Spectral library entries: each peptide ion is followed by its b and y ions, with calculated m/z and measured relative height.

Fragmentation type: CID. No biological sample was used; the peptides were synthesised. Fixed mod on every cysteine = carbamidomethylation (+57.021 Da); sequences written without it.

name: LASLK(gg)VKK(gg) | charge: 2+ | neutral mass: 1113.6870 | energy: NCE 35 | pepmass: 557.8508
MZ;Height;Ion
185.1284;60;b2
261.1557;280;y1
272.1605;170;b3
314.1949;70;b5^2+
365.7321;110;y4^2+
385.2445;60;b4
389.2507;290;y2
422.2742;90;y5^2+
427.7766;100;b7^2+
465.7902;610;y6^2+
488.3191;370;y3
501.3087;1000;y7^2+
627.3824;160;b5
726.4509;200;b6
730.4570;270;y4
843.5411;80;y5
854.5458;360;b7
930.5731;80;y6
//

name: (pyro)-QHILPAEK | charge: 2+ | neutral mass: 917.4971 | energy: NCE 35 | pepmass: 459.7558
MZ;Height;Ion
147.1128;10;y1
222.6263;10;y4^2+
249.0982;400;b2
276.1554;20;y2
335.7103;10;y6^2+
347.1925;20;y3
362.1823;670;b3
444.2453;1000;y4
475.2664;310;b4
557.3293;410;y5
643.3562;10;b6
670.4134;270;y6
772.3988;40;b7
//

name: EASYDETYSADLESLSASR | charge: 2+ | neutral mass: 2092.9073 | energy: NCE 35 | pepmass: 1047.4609
MZ;Height;Ion
333.1881;60;y3
420.2201;370;y4
489.2485;10;y9^2+
533.3042;70;y5
566.2093;80;b5
568.2831;20;y11^2+
620.3362;550;y6
649.8148;30;y12^2+
695.2519;50;b6
700.3386;30;y13^2+
749.3788;380;y7
796.2996;90;b7
822.3734;60;y15^2+
862.4629;420;y8
903.9050;80;y16^2+
947.4211;100;y17^2+
959.3629;180;b8
977.4898;620;y9
982.9396;80;y18^2+
1117.4320;100;b10
1135.5590;1000;y11
1232.4590;110;b11
1298.6223;400;y12
1345.5431;90;b12
1399.6699;260;y13
1474.5856;90;b13
1528.7125;130;y14
1561.6177;20;b14
1643.7395;90;y15
1674.7017;50;b15
1761.7338;30;b16
1919.8029;40;b18
//

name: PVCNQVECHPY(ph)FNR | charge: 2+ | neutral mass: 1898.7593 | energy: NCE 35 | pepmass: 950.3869
MZ;Height;Ion
289.1619;10;y2
357.1591;20;b3
436.2303;40;y3
471.2020;80;b4
537.2048;20;y7^2+
599.2606;70;b5
601.7261;30;y8^2+
611.2606;10;b10^2+
679.2599;70;y4
698.3290;100;b6
715.2896;20;y10^2+
772.3110;90;y11^2+
776.3127;1000;y5
806.3096;40;b12^2+
827.3716;90;b7
852.3264;290;y12^2+
863.3311;20;b13^2+
901.8605;120;y13^2+
913.3716;270;y6
987.4023;80;b8
1073.4022;150;y7
1124.4612;690;b9
1202.4448;130;y8
1221.5139;20;b10
1301.5133;190;y9
1464.5436;30;b11
1543.6147;30;y11
1611.6121;40;b12
1725.6549;50;b13
//

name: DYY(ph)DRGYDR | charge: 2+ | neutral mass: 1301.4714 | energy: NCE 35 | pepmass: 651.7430
MZ;Height;Ion
279.0975;10;b2
290.1459;20;y2
333.6695;180;y5^2+
391.1830;50;y6^2+
453.2092;10;y3
510.2307;80;y4
512.6978;80;y7^2+
522.1272;20;b3
594.2295;1000;y8^2+
637.1542;40;b4
666.3318;20;y5
793.2552;40;b5
850.2767;20;b6
1013.3400;70;b7
1024.3884;30;y7
1128.3669;230;b8
//

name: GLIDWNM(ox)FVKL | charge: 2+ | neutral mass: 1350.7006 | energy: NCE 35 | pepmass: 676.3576
MZ;Height;Ion
260.1969;470;y2
284.1969;50;b3
359.2653;40;y3
399.2238;40;b4
477.2493;10;y7^2+
506.3337;90;y4
534.7628;20;y8^2+
585.3031;120;b5
591.3048;220;y9^2+
610.8102;80;b10^2+
647.8469;10;y10^2+
653.3691;160;y5
699.3461;20;b6
767.4120;160;y6
846.3815;70;b7
953.4913;140;y7
993.4499;60;b8
1068.5183;330;y8
1092.5183;1000;b9
1181.6023;30;y9
1220.6133;20;b10
//

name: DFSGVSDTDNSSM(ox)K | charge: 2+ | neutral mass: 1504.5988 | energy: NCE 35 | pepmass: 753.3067
MZ;Height;Ion
263.1026;40;b2
294.1482;20;y2
350.1347;40;b3
381.1802;40;y3
407.1561;60;b4
468.2122;60;y4
500.6980;20;y9^2+
506.2245;330;b5
550.2322;10;y10^2+
578.7430;30;y11^2+
582.2552;60;y5
593.2566;80;b6
622.2590;390;y12^2+
695.7932;60;y13^2+
697.2821;100;y6
708.2835;90;b7
798.3298;130;y7
809.3312;50;b8
913.3568;200;y8
924.3582;30;b9
1000.3888;1000;y9
1038.4010;30;b10
1099.4572;60;y10
1125.4331;20;b11
1156.4786;100;y11
1243.5107;60;y12
1359.5005;20;b13
//